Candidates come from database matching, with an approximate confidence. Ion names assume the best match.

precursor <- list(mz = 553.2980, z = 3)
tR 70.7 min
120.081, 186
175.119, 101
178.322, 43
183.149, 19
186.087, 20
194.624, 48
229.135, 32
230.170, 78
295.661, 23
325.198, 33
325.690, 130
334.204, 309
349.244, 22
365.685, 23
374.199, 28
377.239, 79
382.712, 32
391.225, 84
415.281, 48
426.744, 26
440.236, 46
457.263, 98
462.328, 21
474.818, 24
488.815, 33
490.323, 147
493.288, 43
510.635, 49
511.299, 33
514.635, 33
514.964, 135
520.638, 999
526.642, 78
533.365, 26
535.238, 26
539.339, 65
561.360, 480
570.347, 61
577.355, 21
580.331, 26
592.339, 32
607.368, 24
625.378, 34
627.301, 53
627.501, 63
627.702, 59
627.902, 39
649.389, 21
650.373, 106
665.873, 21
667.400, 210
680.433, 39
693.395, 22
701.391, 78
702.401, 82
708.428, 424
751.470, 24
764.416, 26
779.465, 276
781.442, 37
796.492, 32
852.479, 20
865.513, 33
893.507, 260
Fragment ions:
175.119  y1+ +R
194.624  y3++ +GR
377.239  b1+ +(+229.16)-F
490.323  b2+ +L
561.360  b3+ +A
708.428  b4+ +F
779.465  b5+ +A
893.507  b6+ +N
457.263  y4-H3PO4+
229.135  y4-H3PO4++
570.347  y5-H3PO4+
667.400  y6-H3PO4+
334.204  y6-H3PO4++
781.442  y7-H3PO4+
391.225  y7-H3PO4++
852.479  y8-H3PO4+
426.744  y8-H3PO4++
592.339  y11-H3PO4++
693.395  b11-H3PO4++
349.244  a1+
462.328  a2+
533.365  a3+
680.433  a4+
751.470  a5+
865.513  a6+
520.638  parent-H3PO4+++
186.087  internal AN
120.081  Imm-F
230.170  whole tag
Candidate: (+229.16)-FLAFANPLS(+79.97)GRR
Assignment confidence: firm
Formula: C70[13C]4H118N20[15N]O20P; Share of listed intensity explained: 72%; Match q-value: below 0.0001; Taxon: Mus musculus; Measured neutral mass: 1656.872 Da

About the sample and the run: Origin (species): Mus musculus. Sample conditions: strain: C57BL/6J; material: quadriceps muscle; extract: TiO2 phosphopeptide enrichment (acetyl-lysine flow-through); sex: male; mixed groups: young, aged, aged + Corylin, pooled reference. The sample was digested using trypsin. Source instrument: Orbitrap Fusion Lumos.